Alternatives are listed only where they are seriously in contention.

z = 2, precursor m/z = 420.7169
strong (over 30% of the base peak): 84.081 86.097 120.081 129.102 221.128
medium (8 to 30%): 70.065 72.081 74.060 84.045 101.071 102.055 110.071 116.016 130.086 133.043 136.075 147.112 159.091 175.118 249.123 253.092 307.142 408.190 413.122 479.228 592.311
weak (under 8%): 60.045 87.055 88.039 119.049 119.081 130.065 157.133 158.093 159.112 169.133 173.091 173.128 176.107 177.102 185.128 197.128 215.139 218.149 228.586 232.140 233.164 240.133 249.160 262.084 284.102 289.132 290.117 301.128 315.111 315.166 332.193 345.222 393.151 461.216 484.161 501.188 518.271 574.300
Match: TFLATC[Carbamidomethyl]K - very high
Molecular formula: C37H61N9O11S
Monoisotopic mass: 839.4211 Da
Intensity explained: 60%
Bonds covered: 5 of 6
Order taken from the database: T1-F2
Fragment matches:
a1: 74.060
imm. K-NH3: 84.081
imm. L/I: 86.097
imm. F: 120.081
y1-H2O: 129.102
y1-NH3: 130.086
imm. C(cam): 133.043
y1: 147.112
int(LA-CO): 157.133
int(AT): 173.091
int(LA): 185.128
a2: 221.128
b2: 249.123
int(TC[Carbamidomethyl]): 262.084
y2-H2O: 289.132
y2-NH3: 290.117
y2: 307.142
int(FLA): 332.193
y3: 408.190
y4-H2O: 461.216
y4: 479.228
y5-H2O: 574.300
y5: 592.311

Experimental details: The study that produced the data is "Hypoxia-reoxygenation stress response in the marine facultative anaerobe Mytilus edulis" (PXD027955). The sample material stems from Mytilus edulis. The sample: material: digestive gland mitochondria; extract: phosphoprotein enrichment; treatment: normoxic control. Proteins were proteolysed with trypsin. The instrument was Q Exactive.